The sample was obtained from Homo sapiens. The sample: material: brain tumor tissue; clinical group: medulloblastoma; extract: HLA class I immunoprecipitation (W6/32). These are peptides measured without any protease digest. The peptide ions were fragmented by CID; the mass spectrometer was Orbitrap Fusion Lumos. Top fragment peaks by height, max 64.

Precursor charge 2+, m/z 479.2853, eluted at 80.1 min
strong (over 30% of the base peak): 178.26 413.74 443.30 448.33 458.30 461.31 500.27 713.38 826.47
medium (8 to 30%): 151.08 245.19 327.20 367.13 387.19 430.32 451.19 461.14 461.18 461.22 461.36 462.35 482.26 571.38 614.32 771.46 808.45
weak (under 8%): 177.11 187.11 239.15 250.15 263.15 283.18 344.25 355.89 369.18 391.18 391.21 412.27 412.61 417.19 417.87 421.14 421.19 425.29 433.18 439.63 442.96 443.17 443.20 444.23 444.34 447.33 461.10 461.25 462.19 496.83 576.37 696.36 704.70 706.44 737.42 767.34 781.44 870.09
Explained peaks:
* 245.19 = y2+
* 344.25 = y3+
* 458.30 = y4+
* 571.38 = y5+
* 771.46 = y7+
* 187.11 = b2+
* 387.19 = b4+
* 500.27 = b5+
* 614.32 = b6+
* 713.38 = b7+
* 826.47 = b8+
* 369.18 = b4-H2O+
* 482.26 = b5-H2O+
* 696.36 = b7-NH3+
* 808.45 = b8-H2O+
* 327.20 = internal INV
Call: SVAEINVLI
Chance of being right: 0.99
Calculated monoisotopic mass: 956.5542 Da
Precursor error: +1.9 ppm
Matched intensity: 37%
Protein match: Zinc finger and BTB domain-containing protein 12 (ZBTB12, Q9Y330)
Organism: Homo sapiens
Order not fixed by the main ion series: S1-V2, A3-E4